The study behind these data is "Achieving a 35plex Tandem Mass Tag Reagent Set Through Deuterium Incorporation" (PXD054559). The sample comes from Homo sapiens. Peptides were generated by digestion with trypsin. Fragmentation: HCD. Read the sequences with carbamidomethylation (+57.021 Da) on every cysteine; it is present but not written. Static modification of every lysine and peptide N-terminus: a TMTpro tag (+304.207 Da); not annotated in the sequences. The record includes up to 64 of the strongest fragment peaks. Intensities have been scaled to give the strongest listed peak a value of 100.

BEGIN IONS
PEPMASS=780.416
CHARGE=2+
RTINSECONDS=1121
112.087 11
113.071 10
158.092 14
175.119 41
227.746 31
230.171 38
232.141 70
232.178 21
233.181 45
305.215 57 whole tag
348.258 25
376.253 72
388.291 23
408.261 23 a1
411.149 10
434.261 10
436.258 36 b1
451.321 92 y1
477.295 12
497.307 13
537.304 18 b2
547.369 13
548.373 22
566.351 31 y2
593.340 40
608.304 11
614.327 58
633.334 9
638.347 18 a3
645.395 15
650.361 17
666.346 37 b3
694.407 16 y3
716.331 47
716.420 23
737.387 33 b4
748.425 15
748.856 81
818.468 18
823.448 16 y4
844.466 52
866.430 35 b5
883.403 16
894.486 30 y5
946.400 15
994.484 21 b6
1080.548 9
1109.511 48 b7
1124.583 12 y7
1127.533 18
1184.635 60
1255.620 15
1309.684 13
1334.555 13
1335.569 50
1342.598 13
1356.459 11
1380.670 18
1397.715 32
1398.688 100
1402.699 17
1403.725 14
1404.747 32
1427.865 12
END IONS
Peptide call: MTEAEQDK
Confidence: 0.99
PTMs: only the fixed ones; Elemental formula: C53[13C]14H112N12[15N]4O23S; Calculated monoisotopic mass: 1558.8158 Da; Bond coverage: 7 of 7; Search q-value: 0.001; Cleavage: one end was not made by the enzyme; Order not shown by the fragments: none